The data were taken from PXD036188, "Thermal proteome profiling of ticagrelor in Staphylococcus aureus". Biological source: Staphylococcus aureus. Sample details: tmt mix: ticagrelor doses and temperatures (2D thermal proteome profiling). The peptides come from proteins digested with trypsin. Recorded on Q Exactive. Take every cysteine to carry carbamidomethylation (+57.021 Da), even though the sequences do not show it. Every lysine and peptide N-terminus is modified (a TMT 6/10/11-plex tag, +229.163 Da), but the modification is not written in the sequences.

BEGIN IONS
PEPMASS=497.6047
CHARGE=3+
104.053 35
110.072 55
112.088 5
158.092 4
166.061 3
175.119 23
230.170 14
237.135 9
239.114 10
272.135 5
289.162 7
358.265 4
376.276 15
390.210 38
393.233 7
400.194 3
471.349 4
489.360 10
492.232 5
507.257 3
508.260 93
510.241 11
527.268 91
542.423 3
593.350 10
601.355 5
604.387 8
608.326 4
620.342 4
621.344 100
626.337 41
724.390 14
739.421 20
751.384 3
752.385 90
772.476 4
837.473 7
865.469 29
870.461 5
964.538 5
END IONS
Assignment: YDLMLVHTNR (near certain)
Modifications: only the fixed ones
Chemical formula: C63[13C]4H108N17[15N]O18S
Mass error: +0.6 ppm
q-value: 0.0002
Precursor neutral mass: 1489.792 Da
Identified fragments: immonium M 104.053, immonium H 110.072, immonium R-NH3 112.088, y1-NH3 158.092, y1 175.119, whole tag 230.170, internal-VH 237.135, internal-HT 239.114, y2-NH3 272.135, y2 289.162, y3 390.210, b1 393.233, b2 508.260, y4-NH3 510.241, y4 527.268, a3 593.350, y5-H2O 608.326, b3 621.344, y5 626.337, a4 724.390, y6 739.421, b4 752.385, a5 837.473, b5 865.469, y7 870.461, b6 964.538